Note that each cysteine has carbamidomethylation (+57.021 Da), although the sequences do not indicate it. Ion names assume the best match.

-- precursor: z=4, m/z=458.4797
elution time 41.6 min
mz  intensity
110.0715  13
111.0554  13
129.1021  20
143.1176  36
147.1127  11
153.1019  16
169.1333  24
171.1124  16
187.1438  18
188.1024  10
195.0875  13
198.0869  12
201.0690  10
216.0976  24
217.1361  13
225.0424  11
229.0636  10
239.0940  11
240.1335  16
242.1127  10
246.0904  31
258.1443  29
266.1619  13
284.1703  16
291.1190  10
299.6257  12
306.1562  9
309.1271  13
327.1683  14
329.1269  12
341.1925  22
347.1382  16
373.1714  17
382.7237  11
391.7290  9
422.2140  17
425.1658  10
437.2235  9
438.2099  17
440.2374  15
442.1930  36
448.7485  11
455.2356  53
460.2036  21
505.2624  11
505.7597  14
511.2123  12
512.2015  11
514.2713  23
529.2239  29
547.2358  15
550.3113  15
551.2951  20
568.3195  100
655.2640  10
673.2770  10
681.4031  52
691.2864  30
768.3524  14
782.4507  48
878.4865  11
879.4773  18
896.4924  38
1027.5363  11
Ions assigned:
  147.1127 y1
  284.1703 y2
  341.1925 y3
  455.2356 y4
  568.3195 y5
  681.4031 y6
  782.4507 y7
  391.7290 y7(2+)
  896.4924 y8
  448.7485 y8(2+)
  1027.5363 y9
  514.2713 y9(2+)
  258.1443 b2
  373.1714 b3
  460.2036 b4
  547.2358 b5
  691.2864 b7
  129.1021 y1-H2O
  266.1619 y2-H2O
  437.2235 y4-H2O
  438.2099 y4-NH3
  551.2951 y5-NH3
  382.7237 y7-H2O(2+)
  878.4865 y8-H2O
  440.2374 y8-NH3(2+)
  505.2624 y9-H2O(2+)
  505.7597 y9-NH3(2+)
  240.1335 b2-H2O
  442.1930 b4-H2O
  529.2239 b5-H2O
  309.1271 b6-NH3(2+)
  673.2770 b7-H2O
  143.1176 int GL-CO
  171.1124 int GL
  188.1024 int NT-CO
  195.0875 int GH
  198.0869 int NT-H2O
  216.0976 int NT
  246.0904 int MN
  329.1269 int MNT-H2O
  347.1382 int MNT
  422.2140 int LNGH
  110.0715 Imm-H
Possible peptides:
  KEDSSSGLMNTLLNGHK | 99%
Chemical formula: C75H127N23O28S | Precursor error: -2.4 ppm | Share of listed intensity explained: 78% | Protein's organism: Homo sapiens | Precursor neutral mass: 1829.890 Da | Order not shown by the fragments: K1-E2, S6-G7

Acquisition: The sample was taken from Homo sapiens. The sample was digested using trypsin. Fragmentation = HCD.